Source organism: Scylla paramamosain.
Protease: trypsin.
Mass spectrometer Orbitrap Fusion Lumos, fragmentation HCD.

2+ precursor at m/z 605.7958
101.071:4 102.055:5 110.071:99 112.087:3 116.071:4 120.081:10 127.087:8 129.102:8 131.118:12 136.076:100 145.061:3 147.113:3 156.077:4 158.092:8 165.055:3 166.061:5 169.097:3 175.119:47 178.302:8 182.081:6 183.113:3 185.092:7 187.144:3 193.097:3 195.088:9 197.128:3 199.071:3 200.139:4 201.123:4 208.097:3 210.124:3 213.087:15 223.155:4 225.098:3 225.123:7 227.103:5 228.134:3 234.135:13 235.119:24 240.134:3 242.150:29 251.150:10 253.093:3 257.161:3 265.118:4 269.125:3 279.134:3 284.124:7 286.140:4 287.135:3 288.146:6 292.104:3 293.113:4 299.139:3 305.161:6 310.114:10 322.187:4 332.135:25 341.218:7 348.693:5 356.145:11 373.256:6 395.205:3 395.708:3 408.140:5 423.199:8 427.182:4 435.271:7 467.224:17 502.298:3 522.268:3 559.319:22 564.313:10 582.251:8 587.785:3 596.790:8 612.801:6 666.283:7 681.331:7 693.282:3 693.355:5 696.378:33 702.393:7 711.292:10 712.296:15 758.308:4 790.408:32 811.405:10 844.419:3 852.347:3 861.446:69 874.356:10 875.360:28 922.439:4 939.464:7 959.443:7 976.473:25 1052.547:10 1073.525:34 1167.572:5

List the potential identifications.
HPDAPEEIFR
Certainty: 99%
Not ruled out: -

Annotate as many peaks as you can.
m/z 110.071: Imm-H
m/z 861.446: y7
m/z 175.119: y1
m/z 1073.525: y9
m/z 790.408: y6
m/z 332.135: b3-H2O
m/z 976.473: y8
m/z 235.119: b2
m/z 213.087: int PD
m/z 356.145: int PEE
m/z 564.313: y4
m/z 120.081: Imm-F
m/z 158.092: y1-NH3
m/z 596.790: p-H2O++
m/z 435.271: y3
m/z 284.124: int PDA
m/z 959.443: y8-NH3
m/z 185.092: int PD-CO
m/z 305.161: y2-NH3
m/z 693.355: y5
m/z 227.103: int PE
m/z 102.055: Imm-E
m/z 322.187: y2
m/z 427.182: int APEE
m/z 758.308: b7-H2O
m/z 395.708: y6++
m/z 112.087: Imm-R-NH3
m/z 844.419: y7-NH3
m/z 169.097: int AP

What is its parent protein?
DH domain-containing protein (O3P69_020012, A0AAW0TL61), residues 317 to 326.